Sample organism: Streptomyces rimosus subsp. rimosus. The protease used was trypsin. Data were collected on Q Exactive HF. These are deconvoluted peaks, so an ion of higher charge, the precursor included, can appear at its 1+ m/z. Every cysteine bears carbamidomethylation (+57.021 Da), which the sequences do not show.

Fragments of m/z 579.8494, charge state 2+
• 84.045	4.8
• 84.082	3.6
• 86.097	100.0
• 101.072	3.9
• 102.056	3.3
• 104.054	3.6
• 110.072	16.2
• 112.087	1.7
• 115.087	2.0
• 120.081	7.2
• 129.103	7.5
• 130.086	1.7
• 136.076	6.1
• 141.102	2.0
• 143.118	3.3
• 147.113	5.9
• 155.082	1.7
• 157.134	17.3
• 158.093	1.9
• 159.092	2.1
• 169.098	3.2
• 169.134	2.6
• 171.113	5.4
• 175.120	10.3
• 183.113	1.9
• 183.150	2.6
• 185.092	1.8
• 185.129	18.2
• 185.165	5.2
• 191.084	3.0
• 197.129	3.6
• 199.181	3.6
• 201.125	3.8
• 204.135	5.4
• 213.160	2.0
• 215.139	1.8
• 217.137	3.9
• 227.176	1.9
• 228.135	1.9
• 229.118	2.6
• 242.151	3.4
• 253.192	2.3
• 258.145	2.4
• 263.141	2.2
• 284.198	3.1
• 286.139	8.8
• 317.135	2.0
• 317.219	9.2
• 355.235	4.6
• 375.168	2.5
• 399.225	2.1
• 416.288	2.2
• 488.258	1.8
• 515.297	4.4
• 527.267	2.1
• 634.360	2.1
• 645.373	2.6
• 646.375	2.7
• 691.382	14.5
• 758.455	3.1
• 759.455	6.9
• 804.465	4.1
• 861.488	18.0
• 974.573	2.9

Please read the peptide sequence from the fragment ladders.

The precursor sits at m/z 579.8494 with charge 2+, so the neutral mass is 1157.684 Da.

y series read C-terminus first; origin at water plus a proton (19.018):
y1 147.113: +128.095 = K
y2 204.135: +57.022 = G
y3 317.219: +113.084 = L/I
y4 416.288: +99.069 = V
y6 634.360: +218.072 = perhaps A + M(+15.99), or M + S (order unknown)
y7 691.382: +57.022 = G
y8 804.465: +113.083 = L/I
y9 861.488: +57.023 = G
y10 974.573: +113.085 = L/I
Last y ion to MH+: 184.12 = perhaps A + L/I (order unknown)

b ions read from the N-terminal end; the starting point is a proton (1.007):
b2 185.129: +184.122 = perhaps A + L/I (order unknown)
b4 355.235: +170.106 = perhaps A + V, or G + L/I (order unknown)

What the steps support is (184.122 Da)LGLG(218.072 Da)VLGK; they leave the rest open. L = Leu or Ile.

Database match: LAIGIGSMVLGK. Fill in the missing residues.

LA weighs 184.121, for the gap of 184.122.
SM weighs 218.073, for the gap of 218.072.
The whole peptide comes to 1157.684 Da, against 1157.684 measured.

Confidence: very high, 99%
Matched peaks: {"Imm-K-NH3": 84.08, "Imm-L/I": 86.10, "Imm-M": 104.05, "y1-H2O": 129.10, "y1-NH3": 130.09, "internal-IG-CO": 143.12, "y1": 147.11, "a2": 157.13, "internal-IG": 171.11, "b2": 185.13, "internal-VL-CO": 185.17, "y2": 204.14, "internal-VL": 213.16, "internal-GIG": 228.14, "internal-AIG": 242.15, "internal-IGS": 258.15, "internal-IGI": 284.20, "y3": 317.22, "b4": 355.24, "internal-GSMV": 375.17, "y4": 416.29, "y6": 634.36, "y7": 691.38, "y8": 804.47, "y9": 861.49, "y10": 974.57}